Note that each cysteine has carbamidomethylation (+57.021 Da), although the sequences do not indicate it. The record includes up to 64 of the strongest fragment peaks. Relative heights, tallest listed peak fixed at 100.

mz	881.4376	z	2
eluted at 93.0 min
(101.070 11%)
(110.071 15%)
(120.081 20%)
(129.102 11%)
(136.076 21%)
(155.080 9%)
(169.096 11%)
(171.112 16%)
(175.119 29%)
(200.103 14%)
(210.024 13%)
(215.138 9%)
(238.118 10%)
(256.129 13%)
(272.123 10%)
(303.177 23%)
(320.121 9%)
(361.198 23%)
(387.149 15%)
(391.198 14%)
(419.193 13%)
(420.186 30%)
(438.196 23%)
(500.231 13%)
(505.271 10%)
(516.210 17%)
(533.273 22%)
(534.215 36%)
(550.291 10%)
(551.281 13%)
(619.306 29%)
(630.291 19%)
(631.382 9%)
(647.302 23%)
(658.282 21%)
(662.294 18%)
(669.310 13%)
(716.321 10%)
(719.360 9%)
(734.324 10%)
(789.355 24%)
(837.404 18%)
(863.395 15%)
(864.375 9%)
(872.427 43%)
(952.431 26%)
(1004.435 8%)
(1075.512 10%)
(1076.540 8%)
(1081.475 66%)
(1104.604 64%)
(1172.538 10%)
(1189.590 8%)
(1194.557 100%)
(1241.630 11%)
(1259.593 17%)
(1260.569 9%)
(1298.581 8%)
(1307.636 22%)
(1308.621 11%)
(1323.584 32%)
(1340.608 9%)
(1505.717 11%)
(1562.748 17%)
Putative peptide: QAGPTIIEDNCFIGAR (very high, 99%)
Modified residues: only the fixed ones
Chemical formula: C75H120N22O25S
Theoretical neutral mass: 1760.8516 Da
Error: +5.1 ppm
Share of listed intensity explained: 37%
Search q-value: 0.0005
Neutral mass: 1760.861 Da
Peptide ends: one end was not made by the enzyme
Annotated peaks: 175.119 -> y1, 303.177 -> y3, 837.404 -> y7, 952.431 -> y8, 1081.475 -> y9, 1194.557 -> y10, 1307.636 -> y11, 1562.748 -> y14, 200.103 -> b2, 438.196 -> b5-17, 551.281 -> b6-17, 101.070 -> a1, 872.427 -> precursor-18^2+, 238.118 -> internal GPT-18, 256.129 -> internal GPT, 120.081 -> Imm-F

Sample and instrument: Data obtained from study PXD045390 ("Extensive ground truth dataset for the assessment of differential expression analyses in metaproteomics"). The digesting enzyme was trypsin. The fragmentation method was HCD, and the measurements were made on Orbitrap Exploris 480.